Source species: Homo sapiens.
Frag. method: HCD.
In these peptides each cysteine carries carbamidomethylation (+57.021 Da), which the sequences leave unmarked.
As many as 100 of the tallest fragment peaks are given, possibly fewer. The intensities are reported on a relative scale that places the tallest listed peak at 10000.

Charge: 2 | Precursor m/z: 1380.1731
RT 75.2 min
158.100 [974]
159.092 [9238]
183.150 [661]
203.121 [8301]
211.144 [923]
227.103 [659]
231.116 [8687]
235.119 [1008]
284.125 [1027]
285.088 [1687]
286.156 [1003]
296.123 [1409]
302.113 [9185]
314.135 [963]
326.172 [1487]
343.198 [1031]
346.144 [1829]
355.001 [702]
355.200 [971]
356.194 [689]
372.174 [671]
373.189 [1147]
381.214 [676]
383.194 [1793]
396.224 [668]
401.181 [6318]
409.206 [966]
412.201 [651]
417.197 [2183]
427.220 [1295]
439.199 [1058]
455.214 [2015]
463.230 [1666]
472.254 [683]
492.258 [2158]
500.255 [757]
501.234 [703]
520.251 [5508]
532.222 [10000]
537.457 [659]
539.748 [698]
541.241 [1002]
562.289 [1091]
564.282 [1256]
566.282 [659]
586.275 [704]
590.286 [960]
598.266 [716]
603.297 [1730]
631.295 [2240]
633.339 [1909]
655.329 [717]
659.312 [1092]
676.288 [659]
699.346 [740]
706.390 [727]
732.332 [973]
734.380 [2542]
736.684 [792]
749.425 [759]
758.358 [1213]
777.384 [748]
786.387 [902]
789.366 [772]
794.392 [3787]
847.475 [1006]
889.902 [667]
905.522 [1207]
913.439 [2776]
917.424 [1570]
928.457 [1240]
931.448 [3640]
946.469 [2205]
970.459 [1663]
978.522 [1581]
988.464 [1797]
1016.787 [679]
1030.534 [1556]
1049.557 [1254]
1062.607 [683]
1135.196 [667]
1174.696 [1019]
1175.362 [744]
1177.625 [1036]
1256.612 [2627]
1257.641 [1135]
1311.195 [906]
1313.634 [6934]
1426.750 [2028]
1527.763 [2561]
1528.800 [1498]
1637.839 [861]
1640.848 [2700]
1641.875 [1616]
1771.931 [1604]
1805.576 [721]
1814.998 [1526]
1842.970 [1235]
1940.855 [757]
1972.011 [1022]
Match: MVWDVGTGAAMLTLGPEVHPDTIYSV
Confidence in the match: high
Lower-ranked matches: -
Formula: C124H191N29O38S2
Theoretical neutral mass: 2758.3346 Da
Explained intensity: 57%
Backbone bonds with an ion: 14 of 25
Protein match: Coronin-1A (CORO1A, P31146)
Residues: 157-182
Organism: Homo sapiens
Precursor neutral mass: 2758.332 Da
Ions assigned: 159.092 imm. W, 203.121 a2, 227.103 PE internal, 231.116 b2, 235.119 HP internal, 284.125 GPE internal, 286.156 VW internal, 296.123 PDT-H2O internal, 302.113 WD internal, 314.135 PDT internal, 326.172 PEV internal, 383.194 GPEV internal, 401.181 VWD internal, 417.197 b3, 427.220 PDTI internal, 463.230 PEVH internal, 532.222 b4, 590.286 PDTIY internal, 603.297 a5, 631.295 b5, 789.366 b7, 794.392 y7, 913.439 y8-H2O, 917.424 b9, 931.448 y8, 970.459 b10-H2O, 988.464 b10, 1030.534 y9, 1256.612 y11, 1313.634 y12, 1527.763 y14, 1640.848 y15